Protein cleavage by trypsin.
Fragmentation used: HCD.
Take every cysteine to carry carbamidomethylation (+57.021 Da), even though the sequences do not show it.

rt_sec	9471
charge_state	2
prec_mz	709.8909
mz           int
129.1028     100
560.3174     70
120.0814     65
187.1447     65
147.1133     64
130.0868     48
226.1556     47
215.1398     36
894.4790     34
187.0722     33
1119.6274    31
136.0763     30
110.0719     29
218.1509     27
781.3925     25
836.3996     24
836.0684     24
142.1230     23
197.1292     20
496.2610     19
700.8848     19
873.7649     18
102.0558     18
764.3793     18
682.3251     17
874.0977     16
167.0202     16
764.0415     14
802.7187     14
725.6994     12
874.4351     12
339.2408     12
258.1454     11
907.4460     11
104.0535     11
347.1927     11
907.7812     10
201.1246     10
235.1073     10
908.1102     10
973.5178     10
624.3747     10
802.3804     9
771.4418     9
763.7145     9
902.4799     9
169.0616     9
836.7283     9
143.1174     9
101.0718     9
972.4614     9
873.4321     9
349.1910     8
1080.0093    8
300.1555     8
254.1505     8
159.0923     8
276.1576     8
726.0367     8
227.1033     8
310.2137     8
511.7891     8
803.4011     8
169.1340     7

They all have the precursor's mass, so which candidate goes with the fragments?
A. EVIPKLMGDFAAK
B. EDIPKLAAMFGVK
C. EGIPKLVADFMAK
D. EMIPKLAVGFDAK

Candidate C.

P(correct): 99%
Ions assigned: y1 (147.1133) | y2 (218.1509) | y3 (349.1910) | y4 (496.2610) | y6 (682.3251) | y7 (781.3925) | y8 (894.4790) | y9²⁺ (511.7891) | y10 (1119.6274) | y10²⁺ (560.3174) | b2 (187.0722) | b3 (300.1555) | y1-H2O (129.1028) | y1-NH3 (130.0868) | y2-NH3 (201.1246) | b2-H2O (169.0616) | a1 (102.0558) | precursor-H2O²⁺ (700.8848) | internal PK (226.1556) | internal IPK (339.2408) | internal PKLVAD (624.3747) | Imm-M (104.0535) | Imm-F (120.0814)